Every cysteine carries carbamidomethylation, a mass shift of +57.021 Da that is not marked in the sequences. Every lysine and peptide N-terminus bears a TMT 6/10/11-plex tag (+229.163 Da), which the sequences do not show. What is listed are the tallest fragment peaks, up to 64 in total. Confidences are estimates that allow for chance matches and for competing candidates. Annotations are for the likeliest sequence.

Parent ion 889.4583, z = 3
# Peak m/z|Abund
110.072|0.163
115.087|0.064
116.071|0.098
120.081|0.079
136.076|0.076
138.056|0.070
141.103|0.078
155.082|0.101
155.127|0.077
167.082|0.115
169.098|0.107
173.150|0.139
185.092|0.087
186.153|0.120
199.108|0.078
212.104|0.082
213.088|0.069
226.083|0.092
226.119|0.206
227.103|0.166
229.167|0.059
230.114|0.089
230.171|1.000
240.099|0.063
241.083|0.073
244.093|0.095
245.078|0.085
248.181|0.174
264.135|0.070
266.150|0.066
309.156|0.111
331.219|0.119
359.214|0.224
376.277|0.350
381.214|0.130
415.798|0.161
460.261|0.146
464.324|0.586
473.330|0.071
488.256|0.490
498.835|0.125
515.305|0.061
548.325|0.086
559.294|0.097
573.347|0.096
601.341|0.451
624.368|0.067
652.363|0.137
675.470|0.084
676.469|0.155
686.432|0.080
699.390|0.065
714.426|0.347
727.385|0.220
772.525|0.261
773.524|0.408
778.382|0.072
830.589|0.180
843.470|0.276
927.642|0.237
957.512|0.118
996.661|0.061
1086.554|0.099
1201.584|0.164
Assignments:
y1	376.277
y3	830.589
y3++	415.798
y4	927.642
y4++	464.324
b1	359.214
b2	488.256
b3	601.341
b4	714.426
b5	843.470
b6	957.512
b7	1086.554
b8	1201.584
y5-H3PO4	996.661
y5-H3PO4++	498.835
a1	331.219
a2	460.261
a3	573.347
a4	686.432
EN-H2O internal	226.083
EN internal	244.093
ED internal	245.078
cleaved tag	230.171
Sequences that fit:
  EELLENEDEQNS(+79.97)PPKK [99%]
Modified residues: phosphorylation on S12 | Elemental formula: C103[13C]12H188N24[15N]3O42P | Calculated mass: 2665.3456 Da | Precursor mass error: +2.8 ppm | Share of listed intensity explained: 55% | Backbone bonds with an ion: 11 of 15 | From protein: Sister chromatid cohesion protein PDS5 homolog B (Pds5b, Q4VA53) | Stretches of unproven order: E9-S12, P14-K15

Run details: Species sampled: Mus musculus. Experimental condition: strain: C57BL/6J; material: pancreatic islets.